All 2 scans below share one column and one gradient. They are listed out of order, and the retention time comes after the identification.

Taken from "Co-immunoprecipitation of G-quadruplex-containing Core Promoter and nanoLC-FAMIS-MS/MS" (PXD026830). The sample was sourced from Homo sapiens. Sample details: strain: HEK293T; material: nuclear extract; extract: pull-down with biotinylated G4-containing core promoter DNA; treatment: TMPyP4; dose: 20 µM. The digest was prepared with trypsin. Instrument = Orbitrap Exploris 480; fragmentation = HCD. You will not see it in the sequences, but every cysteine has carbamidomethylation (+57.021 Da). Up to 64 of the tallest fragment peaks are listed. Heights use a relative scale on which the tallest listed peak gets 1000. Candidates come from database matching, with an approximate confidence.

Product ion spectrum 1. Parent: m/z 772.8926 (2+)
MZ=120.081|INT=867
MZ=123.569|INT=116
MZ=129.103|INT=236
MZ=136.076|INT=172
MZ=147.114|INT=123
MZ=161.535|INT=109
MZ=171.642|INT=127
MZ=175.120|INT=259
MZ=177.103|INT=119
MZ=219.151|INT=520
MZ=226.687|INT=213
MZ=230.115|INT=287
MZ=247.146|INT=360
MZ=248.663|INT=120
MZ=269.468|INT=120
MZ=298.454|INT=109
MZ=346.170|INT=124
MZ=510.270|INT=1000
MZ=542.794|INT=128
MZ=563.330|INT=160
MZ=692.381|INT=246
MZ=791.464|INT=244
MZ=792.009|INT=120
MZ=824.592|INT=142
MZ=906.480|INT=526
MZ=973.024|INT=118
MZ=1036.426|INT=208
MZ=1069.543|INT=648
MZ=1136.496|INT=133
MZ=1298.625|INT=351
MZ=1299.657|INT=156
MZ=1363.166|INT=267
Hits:
1) FVTQYDVELFQR - very high
Fragment ions:
MZ=120.081|INT=867 immonium F
MZ=123.569|INT=116 n/a
MZ=129.103|INT=236 n/a
MZ=136.076|INT=172 immonium Y
MZ=147.114|INT=123 n/a
MZ=161.535|INT=109 n/a
MZ=171.642|INT=127 n/a
MZ=175.120|INT=259 y1
MZ=177.103|INT=119 n/a
MZ=219.151|INT=520 a2
MZ=226.687|INT=213 n/a
MZ=230.115|INT=287 int(TQ)
MZ=247.146|INT=360 b2
MZ=248.663|INT=120 n/a
MZ=269.468|INT=120 n/a
MZ=298.454|INT=109 n/a
MZ=346.170|INT=124 n/a
MZ=510.270|INT=1000 n/a
MZ=542.794|INT=128 n/a
MZ=563.330|INT=160 y4
MZ=692.381|INT=246 y5
MZ=791.464|INT=244 n/a
MZ=792.009|INT=120 n/a
MZ=824.592|INT=142 n/a
MZ=906.480|INT=526 y7
MZ=973.024|INT=118 n/a
MZ=1036.426|INT=208 n/a
MZ=1069.543|INT=648 y8
MZ=1136.496|INT=133 n/a
MZ=1298.625|INT=351 y10
MZ=1299.657|INT=156 n/a
MZ=1363.166|INT=267 n/a
Retention time: 108.7 min

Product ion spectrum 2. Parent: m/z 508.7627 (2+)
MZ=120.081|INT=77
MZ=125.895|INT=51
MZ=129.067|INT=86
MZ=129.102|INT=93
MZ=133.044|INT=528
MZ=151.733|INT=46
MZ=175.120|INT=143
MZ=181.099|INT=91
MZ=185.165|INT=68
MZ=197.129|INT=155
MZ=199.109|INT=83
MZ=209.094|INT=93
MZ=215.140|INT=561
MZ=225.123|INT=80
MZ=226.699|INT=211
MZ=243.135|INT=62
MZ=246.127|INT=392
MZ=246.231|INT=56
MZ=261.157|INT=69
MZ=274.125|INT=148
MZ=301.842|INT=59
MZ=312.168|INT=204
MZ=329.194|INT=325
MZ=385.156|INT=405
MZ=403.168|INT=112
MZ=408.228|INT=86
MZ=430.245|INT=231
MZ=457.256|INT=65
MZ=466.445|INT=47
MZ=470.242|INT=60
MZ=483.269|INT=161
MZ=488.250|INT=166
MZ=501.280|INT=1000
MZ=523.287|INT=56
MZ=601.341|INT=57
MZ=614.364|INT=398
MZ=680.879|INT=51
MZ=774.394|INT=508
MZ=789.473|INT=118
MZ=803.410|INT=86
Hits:
1) EICIATPGR - very high
Fragment ions:
MZ=120.081|INT=77 n/a
MZ=125.895|INT=51 n/a
MZ=129.067|INT=86 n/a
MZ=129.102|INT=93 n/a
MZ=133.044|INT=528 immonium C(cam)
MZ=151.733|INT=46 n/a
MZ=175.120|INT=143 y1
MZ=181.099|INT=91 int(TP-H2O)
MZ=185.165|INT=68 n/a
MZ=197.129|INT=155 n/a
MZ=199.109|INT=83 int(TP)
MZ=209.094|INT=93 n/a
MZ=215.140|INT=561 a2
MZ=225.123|INT=80 b2-H2O
MZ=226.699|INT=211 n/a
MZ=243.135|INT=62 b2
MZ=246.127|INT=392 int(IC-CO)
MZ=246.231|INT=56 n/a
MZ=261.157|INT=69 n/a
MZ=274.125|INT=148 int(IC)
MZ=301.842|INT=59 n/a
MZ=312.168|INT=204 y3-NH3
MZ=329.194|INT=325 y3
MZ=385.156|INT=405 b3-H2O
MZ=403.168|INT=112 b3
MZ=408.228|INT=86 n/a
MZ=430.245|INT=231 y4
MZ=457.256|INT=65 n/a
MZ=466.445|INT=47 n/a
MZ=470.242|INT=60 n/a
MZ=483.269|INT=161 y5-H2O
MZ=488.250|INT=166 n/a
MZ=501.280|INT=1000 y5
MZ=523.287|INT=56 n/a
MZ=601.341|INT=57 n/a
MZ=614.364|INT=398 y6
MZ=680.879|INT=51 n/a
MZ=774.394|INT=508 y7
MZ=789.473|INT=118 n/a
MZ=803.410|INT=86 n/a
Retention time: 61.4 min